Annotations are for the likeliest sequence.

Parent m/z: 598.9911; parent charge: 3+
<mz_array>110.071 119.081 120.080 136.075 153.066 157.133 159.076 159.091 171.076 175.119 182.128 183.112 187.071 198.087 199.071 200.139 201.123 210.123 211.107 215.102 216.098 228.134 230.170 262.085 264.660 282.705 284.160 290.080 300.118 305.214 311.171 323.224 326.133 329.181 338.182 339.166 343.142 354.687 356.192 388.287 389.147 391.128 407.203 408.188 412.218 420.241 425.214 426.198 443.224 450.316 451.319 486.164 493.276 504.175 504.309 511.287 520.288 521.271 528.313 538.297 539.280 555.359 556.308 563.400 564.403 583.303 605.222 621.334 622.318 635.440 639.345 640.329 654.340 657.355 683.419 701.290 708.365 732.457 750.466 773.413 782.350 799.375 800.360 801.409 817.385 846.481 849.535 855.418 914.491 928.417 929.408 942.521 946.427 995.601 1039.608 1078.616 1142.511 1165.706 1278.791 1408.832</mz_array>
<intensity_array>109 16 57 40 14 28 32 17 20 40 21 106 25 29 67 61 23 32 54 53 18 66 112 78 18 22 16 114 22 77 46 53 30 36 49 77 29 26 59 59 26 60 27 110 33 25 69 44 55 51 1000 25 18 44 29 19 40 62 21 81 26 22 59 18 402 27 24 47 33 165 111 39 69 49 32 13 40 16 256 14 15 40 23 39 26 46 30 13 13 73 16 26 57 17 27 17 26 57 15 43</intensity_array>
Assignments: 451.319 [y1] | 564.403 [y2] | 282.705 [y2++] | 635.440 [y3] | 750.466 [y4] | 849.535 [y5] | 228.134 [b2] | 356.192 [b3] | 443.224 [b4] | 556.308 [b5] | 657.355 [b6] | 817.385 [b7] | 946.427 [b8] | 732.457 [y4-H2O] | 210.123 [b2-H2O] | 211.107 [b2-NH3] | 338.182 [b3-H2O] | 339.166 [b3-NH3] | 425.214 [b4-H2O] | 426.198 [b4-NH3] | 538.297 [b5-H2O] | 539.280 [b5-NH3] | 639.345 [b6-H2O] | 640.329 [b6-NH3] | 799.375 [b7-H2O] | 800.360 [b7-NH3] | 928.417 [b8-H2O] | 929.408 [b8-NH3] | 1142.511 [b10-H2O] | 200.139 [a2] | 528.313 [a5] | 159.076 [int DA-CO] | 183.112 [int SL-H2O] | 187.071 [int DA] | 198.087 [int QS-H2O] | 201.123 [int SL] | 215.102 [int VD] | 216.098 [int QS] | 262.085 [int TC(+57.02)] | 290.080 [int C(+57.02)E] | 311.171 [int QSL-H2O] | 329.181 [int QSL] | 389.147 [int C(+57.02)EV] | 391.128 [int TC(+57.02)E] | 504.175 [int C(+57.02)EVD] | 305.214 [intact tag]
Top hit: QVQSLTC(+57.02)EVDALK(+304.21)
Estimated probability: 99%
Monoisotopic mass: 1793.9518 Da; Mass error: -0.2 ppm; Matched intensity: 67%; Cleavages seen: 11 of 12; Source protein: Vimentin (Vim, P20152); Protein positions: 322-334; Taxon: Mus musculus; Measured neutral mass: 1793.951 Da; Stretches of unproven order: Q1-V2

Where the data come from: organism=Mus musculus. Recorded for this sample: material: chondrocytes; extract: total protein (unenriched); fraction: 03. Protease: trypsin. The experiment used Orbitrap Fusion Lumos as its mass spectrometer.